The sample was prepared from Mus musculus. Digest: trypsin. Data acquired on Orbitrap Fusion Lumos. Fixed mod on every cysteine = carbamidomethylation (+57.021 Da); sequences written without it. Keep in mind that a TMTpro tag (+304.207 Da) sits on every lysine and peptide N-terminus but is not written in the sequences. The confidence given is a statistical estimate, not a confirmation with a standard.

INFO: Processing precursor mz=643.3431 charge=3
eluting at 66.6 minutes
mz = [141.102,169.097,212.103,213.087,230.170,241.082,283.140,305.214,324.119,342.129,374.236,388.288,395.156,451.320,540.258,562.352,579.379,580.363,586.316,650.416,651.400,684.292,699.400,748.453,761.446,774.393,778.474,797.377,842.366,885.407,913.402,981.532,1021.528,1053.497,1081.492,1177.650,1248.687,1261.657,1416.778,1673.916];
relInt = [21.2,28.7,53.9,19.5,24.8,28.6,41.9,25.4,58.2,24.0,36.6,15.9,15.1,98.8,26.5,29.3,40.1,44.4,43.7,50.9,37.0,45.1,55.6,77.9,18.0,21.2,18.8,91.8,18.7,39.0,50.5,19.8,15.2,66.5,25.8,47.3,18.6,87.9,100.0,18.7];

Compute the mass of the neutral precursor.
In daltons, 1927.007, from (m/z − 1.00728) × 3.

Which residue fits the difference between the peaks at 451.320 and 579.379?
The residue mass of glutamine (Q) is 128.059, which matches the gap of 128.059.

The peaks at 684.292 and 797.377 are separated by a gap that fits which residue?
The gap equals 113.085 and corresponds to leucine or isoleucine (L/I), which has a residue mass of 113.084.

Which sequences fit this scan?
S[Phospho]PDLPNAAQAQK [99%]

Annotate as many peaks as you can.
int. PNA 283.140, intact tag 305.214, y1 451.320, y2-17 562.352, y2 579.379, b3-98 586.316, y3 650.416, b3 684.292, b4-98 699.400, y4-17 761.446, y4 778.474, b4 797.377, b7-98 981.532

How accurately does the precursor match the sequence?
By calculation the m/z is 643.3427, which means an error of +0.7 ppm.

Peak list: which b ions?
b3 and b4.

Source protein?
SWI/SNF-related matrix-associated actin-dependent regulator of chromatin subfamily A member 5 (Smarca5, Q91ZW3), residues 802 to 813.